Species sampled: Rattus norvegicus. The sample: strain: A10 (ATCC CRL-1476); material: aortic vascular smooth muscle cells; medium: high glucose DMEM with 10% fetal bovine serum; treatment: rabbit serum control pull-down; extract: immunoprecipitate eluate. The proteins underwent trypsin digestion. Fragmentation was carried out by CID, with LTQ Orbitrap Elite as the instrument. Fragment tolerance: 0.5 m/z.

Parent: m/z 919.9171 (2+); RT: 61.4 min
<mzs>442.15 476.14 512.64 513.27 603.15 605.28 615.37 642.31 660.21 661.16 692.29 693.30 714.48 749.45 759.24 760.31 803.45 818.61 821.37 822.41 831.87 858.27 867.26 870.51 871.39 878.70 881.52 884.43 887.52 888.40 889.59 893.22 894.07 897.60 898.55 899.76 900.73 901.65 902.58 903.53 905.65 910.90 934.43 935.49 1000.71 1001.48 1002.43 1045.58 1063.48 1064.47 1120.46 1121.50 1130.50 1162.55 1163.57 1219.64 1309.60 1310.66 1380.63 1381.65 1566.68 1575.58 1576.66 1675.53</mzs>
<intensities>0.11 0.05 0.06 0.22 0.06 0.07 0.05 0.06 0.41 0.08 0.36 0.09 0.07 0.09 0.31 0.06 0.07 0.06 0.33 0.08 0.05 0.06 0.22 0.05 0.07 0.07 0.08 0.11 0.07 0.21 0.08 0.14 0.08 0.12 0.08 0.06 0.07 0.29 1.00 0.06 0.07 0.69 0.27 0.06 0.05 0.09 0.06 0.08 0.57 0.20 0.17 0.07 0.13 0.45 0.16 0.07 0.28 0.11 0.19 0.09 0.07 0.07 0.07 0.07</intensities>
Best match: QSGE[Carbamidomethyl]AFVELESEDDVK
Certainty: 35%
Competing matches: [Carbamidomethyl]-QSGEAFVELESEDDVK, 10%; anything else, 55%
Peak annotations for the leading candidate: y4 (476.14) | y5 (605.28) | y6 (692.29) | y7 (821.37) | y8 (934.43) | y9 (1063.48) | y10 (1162.55) | y11 (1309.60) | y12 (1380.63) | y13 (1566.68) | y9-H2O (1045.58) | b4-NH3 (442.15) | b5-NH3 (513.27) | b6-NH3 (660.21) | b7-NH3 (759.24) | b8-H2O (887.52) | b8-NH3 (888.40) | b9-NH3 (1001.48) | b10-NH3 (1130.50) | b14-H2O (1575.58) | prec-H2O++ (910.90) | b6-NH3 M+1 (661.16) | y6 M+1 (693.30) | b7-NH3 M+1 (760.31) | y7 M+1 (822.41) | b8-NH3 M+1 (889.59) | y8 M+1 (935.49) | b9-NH3 M+1 (1002.43) | y9 M+1 (1064.47) | y10 M+1 (1163.57) | y11 M+1 (1310.66) | y12 M+1 (1381.65)